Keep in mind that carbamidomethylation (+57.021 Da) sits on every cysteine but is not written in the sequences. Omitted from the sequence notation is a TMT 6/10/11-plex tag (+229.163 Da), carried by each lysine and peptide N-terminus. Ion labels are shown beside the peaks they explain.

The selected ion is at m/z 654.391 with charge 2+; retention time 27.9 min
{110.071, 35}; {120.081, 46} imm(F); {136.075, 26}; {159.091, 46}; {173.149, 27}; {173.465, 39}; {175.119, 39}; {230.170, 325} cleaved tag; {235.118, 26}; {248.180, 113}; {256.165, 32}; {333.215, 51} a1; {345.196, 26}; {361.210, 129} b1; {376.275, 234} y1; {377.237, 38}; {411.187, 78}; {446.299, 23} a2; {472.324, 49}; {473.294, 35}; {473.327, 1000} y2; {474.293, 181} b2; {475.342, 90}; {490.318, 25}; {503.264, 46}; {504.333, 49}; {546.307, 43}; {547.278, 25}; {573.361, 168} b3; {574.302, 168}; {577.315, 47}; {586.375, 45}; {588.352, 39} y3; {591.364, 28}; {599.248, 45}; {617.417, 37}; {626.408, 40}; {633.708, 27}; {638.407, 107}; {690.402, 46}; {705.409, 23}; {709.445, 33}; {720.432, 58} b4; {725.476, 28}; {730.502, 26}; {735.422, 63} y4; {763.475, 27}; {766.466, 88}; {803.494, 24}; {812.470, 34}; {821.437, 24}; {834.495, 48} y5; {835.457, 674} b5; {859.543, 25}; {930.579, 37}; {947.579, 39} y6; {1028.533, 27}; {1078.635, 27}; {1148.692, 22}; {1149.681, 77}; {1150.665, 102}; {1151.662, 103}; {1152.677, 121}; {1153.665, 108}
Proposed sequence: MLVFDPK
Confidence: firm, 99%
Elemental formula: C56[13C]8H104N10[15N]2O14S; Theoretical neutral mass: 1306.7725 Da; Intensity explained: 56%; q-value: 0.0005; Protein match: Mitogen-activated protein kinase (CTHT_0039110, G0S3W4); Location: 279-285; Protein's organism: Chaetomium thermophilum; Observed mass: 1306.767 Da
Further peaks fit a co-eluting peptide: FAELIQK, 2+, precursor 653.91. Ions: 504.333 = y2; 577.315 = b3; 617.417 = y3; 690.402 = b4; 730.502 = y4; 859.543 = y5; 930.579 = y6

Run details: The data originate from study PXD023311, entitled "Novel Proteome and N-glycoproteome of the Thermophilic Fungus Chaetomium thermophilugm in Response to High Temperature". Sample species: Thermochaetoides thermophila. Conditions of this sample: strain: CGMCC 3.17990; material: mycelium; medium: CCM medium; time: 3 days growth; temperature: 30, 50 and 55 °C mixed in one TMT set; fraction: 16. Digestion protease: trypsin. The fragmentation method was HCD, and the measurements were made on Q Exactive Plus.